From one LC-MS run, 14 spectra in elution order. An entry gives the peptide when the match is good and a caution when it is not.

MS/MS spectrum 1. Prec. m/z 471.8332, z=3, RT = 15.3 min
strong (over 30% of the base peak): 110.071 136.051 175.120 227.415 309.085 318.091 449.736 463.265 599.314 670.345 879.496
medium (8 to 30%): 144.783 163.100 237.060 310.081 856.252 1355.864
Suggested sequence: none found

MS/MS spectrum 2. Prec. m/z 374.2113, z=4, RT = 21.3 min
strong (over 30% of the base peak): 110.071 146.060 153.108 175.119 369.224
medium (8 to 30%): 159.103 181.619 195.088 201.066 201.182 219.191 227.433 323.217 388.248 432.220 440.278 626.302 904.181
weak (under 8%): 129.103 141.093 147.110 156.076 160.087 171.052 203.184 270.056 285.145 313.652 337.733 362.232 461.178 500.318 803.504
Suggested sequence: no confident match

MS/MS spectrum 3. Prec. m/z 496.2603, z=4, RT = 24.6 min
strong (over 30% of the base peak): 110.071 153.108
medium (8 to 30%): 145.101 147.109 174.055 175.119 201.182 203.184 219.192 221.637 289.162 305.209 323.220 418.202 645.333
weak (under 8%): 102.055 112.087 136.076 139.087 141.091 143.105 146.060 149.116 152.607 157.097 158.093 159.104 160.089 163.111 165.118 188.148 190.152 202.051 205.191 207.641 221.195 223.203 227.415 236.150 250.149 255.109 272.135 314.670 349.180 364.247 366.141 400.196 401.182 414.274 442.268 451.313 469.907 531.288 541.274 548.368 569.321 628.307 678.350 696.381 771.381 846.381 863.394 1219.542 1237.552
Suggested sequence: unidentified

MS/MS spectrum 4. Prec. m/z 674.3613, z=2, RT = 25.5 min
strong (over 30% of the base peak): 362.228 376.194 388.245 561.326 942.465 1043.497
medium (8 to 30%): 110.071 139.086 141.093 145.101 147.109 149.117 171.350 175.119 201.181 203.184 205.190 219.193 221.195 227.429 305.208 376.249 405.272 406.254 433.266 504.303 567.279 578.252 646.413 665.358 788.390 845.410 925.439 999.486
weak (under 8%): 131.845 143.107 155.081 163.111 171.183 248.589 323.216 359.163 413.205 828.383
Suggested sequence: (itraq8)-TPGPLSDGGSR 95%
Interpreted peaks:
175.119 y1
359.163 y4-17
376.194 y4
413.205 int. PLSD
567.279 int. PGPLSD
578.252 y6
665.358 prec-18(2+)
788.390 y8
828.383 y9-17
845.410 y9
925.439 y10-17
942.465 y10

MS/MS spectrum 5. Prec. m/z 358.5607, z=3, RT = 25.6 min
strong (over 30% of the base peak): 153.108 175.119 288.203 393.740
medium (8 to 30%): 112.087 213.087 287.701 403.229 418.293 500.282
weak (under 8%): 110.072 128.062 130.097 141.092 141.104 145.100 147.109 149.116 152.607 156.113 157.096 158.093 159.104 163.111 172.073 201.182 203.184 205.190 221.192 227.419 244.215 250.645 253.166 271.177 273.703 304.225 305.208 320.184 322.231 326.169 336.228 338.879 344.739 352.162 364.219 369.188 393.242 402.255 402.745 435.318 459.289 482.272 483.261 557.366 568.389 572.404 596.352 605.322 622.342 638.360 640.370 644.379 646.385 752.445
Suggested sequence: (itraq8)-LGVPDLR 80%; another sequence or form 20%
Interpreted peaks:
112.087 imm R-17
158.093 y1-17
175.119 y1
250.645 y4(2+)
271.177 y2-17
288.203 y2
326.169 int. PDL
403.229 y3
418.293 b1
482.272 y4-18
500.282 y4
638.360 y6-18

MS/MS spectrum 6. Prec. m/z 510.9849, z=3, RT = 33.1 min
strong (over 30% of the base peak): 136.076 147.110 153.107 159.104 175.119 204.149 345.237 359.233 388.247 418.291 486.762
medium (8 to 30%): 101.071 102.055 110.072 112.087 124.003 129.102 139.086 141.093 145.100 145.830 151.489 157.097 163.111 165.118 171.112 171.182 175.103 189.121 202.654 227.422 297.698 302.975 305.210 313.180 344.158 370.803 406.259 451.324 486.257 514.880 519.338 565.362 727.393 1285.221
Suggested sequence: no confident match

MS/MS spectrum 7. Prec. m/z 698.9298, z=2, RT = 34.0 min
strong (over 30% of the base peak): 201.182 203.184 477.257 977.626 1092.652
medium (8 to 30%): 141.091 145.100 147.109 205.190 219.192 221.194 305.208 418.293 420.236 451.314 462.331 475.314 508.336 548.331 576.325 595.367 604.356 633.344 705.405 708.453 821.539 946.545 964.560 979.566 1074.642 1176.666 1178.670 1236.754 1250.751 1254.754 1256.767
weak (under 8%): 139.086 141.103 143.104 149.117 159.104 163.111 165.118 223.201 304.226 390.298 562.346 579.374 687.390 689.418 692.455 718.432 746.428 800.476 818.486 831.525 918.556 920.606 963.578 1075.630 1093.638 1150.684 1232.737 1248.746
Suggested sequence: (itraq8)-LGETLQK(itraq8) 85%; another sequence or form 15%
Interpreted peaks:
305.208 intact tag
390.298 a1
418.293 b1
451.314 y1
475.314 b2
562.346 y2-17
579.374 y2
604.356 b3
687.390 b4-18
692.455 y3
705.405 b4
800.476 b5-18
818.486 b5
946.545 b6
979.566 y6

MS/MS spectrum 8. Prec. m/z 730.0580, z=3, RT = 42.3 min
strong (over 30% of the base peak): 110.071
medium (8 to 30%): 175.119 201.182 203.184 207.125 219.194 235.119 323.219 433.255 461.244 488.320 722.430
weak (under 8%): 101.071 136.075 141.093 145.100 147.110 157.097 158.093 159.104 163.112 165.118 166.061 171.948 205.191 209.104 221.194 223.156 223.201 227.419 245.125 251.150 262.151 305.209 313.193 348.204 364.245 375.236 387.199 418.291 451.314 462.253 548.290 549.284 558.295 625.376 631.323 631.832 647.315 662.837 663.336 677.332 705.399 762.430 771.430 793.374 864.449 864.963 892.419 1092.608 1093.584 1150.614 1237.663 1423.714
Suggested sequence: unassigned

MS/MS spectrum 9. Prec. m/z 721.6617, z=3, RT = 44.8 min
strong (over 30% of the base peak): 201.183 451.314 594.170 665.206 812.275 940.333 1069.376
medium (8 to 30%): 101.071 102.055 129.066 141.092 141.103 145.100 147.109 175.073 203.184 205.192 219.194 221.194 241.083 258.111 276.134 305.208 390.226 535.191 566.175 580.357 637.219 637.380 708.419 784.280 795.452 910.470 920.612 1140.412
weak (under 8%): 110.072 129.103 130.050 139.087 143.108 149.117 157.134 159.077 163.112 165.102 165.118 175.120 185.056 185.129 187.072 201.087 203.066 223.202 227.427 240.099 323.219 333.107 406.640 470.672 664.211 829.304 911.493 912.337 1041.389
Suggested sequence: none found

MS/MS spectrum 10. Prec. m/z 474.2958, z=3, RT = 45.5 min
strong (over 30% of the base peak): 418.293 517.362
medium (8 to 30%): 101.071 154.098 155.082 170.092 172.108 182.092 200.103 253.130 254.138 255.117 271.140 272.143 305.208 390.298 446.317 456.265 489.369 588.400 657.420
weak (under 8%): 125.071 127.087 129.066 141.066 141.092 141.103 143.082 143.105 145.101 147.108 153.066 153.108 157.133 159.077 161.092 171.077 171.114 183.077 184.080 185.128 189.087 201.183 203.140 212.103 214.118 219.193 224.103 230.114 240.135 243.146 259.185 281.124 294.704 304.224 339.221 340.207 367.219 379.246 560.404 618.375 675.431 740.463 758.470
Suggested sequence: no reliable match

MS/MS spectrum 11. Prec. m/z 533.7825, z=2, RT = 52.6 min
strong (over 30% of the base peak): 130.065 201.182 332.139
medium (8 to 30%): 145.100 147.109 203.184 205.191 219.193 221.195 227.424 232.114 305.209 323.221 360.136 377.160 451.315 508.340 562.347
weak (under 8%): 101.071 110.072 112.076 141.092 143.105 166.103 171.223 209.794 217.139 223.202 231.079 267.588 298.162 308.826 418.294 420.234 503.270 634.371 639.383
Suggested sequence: not identified

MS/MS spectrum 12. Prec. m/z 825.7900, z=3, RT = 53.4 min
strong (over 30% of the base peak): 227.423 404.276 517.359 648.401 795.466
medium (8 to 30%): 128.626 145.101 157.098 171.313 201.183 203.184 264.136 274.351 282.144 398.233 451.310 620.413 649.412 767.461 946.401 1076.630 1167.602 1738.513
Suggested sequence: (itraq8)-VLMFPTTLTPSTSSQEK(itraq8) 90%
Interpreted peaks:
404.276 b1
451.310 y1
517.359 b2
648.401 b3
795.466 b4
1167.602 y8

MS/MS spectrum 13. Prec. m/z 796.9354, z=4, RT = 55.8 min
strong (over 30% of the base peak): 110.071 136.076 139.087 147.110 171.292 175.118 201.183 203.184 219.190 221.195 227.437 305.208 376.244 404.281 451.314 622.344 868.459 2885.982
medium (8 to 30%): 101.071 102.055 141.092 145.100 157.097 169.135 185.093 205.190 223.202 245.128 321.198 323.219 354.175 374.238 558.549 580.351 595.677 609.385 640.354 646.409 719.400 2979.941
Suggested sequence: no confident match

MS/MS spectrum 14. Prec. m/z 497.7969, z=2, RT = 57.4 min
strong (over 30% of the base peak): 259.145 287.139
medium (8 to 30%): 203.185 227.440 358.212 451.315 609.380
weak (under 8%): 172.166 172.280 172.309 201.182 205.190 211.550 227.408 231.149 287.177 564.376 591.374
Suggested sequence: none found

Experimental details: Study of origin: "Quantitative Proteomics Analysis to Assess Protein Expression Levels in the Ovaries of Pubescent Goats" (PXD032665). The sample comes from Capra hircus. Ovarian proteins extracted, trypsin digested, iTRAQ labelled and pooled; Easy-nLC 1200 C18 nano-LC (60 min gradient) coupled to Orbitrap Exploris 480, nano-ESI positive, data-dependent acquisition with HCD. Experimental condition: strain: Anhui white goat; material: ovary; itraq mix: prepubertal and pubertal ovaries. Peptides were produced with trypsin as the protease.